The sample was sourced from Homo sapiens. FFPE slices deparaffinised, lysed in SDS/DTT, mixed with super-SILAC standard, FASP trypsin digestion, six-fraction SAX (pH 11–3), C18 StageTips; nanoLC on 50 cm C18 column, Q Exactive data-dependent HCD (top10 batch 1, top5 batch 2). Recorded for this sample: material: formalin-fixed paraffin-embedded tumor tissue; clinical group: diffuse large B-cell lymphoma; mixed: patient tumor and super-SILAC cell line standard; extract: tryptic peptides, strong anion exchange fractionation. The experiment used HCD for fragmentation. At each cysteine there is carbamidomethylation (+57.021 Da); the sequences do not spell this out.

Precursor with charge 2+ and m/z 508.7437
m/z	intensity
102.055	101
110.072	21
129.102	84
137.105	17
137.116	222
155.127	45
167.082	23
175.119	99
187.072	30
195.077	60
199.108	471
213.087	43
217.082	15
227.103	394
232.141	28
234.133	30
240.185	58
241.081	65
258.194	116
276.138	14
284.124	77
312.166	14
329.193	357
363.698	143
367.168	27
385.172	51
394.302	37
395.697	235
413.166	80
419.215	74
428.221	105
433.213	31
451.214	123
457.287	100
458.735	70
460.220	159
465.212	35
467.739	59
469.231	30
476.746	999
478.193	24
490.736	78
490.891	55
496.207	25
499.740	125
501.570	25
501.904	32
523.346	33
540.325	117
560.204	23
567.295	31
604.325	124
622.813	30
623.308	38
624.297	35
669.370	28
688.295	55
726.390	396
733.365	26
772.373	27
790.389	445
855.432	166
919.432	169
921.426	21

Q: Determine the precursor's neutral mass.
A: A neutral mass of 1015.473 Da follows from (m/z − 1.00728) × 2.

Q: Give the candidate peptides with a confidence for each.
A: PEGEM[+15.9949]KPGR
Chance of being right: 99%

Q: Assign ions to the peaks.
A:
175.12: y1 +R
232.14: y2 +G
329.19: y3 +P
457.29: y4 +K
604.33: y5 +M[+15.9949]
733.37: y6 +E
790.39: y7 +G
395.70: y7^2
919.43: y8 +E
460.22: y8^2
227.10: b2 +PE
284.12: b3 +G
413.17: b4 +E
560.20: b5 +M[+15.9949]
688.30: b6 +K
312.17: y3-17
540.33: y5-64
669.37: y6-64
726.39: y7-64
772.37: y7-18
363.70: y7-64^2
855.43: y8-64
428.22: y8-64^2
451.21: y8-18^2
496.21: b5-64
624.30: b6-64
199.11: a2
385.17: a4
476.75: precursor-64^2
499.74: precursor-18^2
187.07: internal EG
276.14: internal M[+15.9949]K
102.06: E immonium